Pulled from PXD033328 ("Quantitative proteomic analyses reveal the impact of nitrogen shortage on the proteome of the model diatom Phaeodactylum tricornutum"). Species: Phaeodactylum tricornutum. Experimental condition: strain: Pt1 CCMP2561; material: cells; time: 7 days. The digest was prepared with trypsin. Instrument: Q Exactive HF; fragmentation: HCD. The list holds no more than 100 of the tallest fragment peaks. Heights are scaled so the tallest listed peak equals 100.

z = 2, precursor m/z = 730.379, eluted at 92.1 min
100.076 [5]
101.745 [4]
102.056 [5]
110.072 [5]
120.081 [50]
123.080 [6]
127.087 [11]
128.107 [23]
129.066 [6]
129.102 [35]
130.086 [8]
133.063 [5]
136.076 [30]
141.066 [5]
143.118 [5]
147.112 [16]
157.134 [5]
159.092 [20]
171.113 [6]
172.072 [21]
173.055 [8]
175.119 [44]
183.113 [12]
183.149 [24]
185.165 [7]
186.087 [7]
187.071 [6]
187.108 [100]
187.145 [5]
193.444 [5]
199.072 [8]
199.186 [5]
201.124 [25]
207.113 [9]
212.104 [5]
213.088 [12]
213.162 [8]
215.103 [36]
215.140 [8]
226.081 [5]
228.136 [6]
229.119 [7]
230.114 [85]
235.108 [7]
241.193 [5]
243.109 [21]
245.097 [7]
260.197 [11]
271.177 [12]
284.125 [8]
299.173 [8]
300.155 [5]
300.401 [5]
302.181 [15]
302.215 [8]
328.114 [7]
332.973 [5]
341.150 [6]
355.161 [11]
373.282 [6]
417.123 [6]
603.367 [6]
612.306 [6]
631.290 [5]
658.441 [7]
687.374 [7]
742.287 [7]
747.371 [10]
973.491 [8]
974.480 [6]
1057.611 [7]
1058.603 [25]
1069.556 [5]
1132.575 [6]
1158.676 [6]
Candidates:
* DVLDDDAITEIIK (99%)
Modified residues: none; Formula: C63H106N14O25; Calculated monoisotopic mass: 1458.7454 Da; Backbone bonds with an ion: 6 of 12; Protein match: Eukaryotic translation initiation factor 3 30 kDa subunit (PTTT1_LOCUS49856, A0A8J9X6Y9); Position in protein: 184-196; Protein's organism: Phaeodactylum tricornutum; Residues the ladder does not order: D1-V2, D4-I8, T9-E10
Peak labels: 102.056 (imm E); 129.102 (y(1)-H2O); 130.086 (y(1)-NH3); 147.112 (y(1)); 187.108 (a(2)); 215.103 (b(2)); 260.197 (y(2)); 373.282 (y(3)); 603.367 (y(5)); 1132.575 (y(10))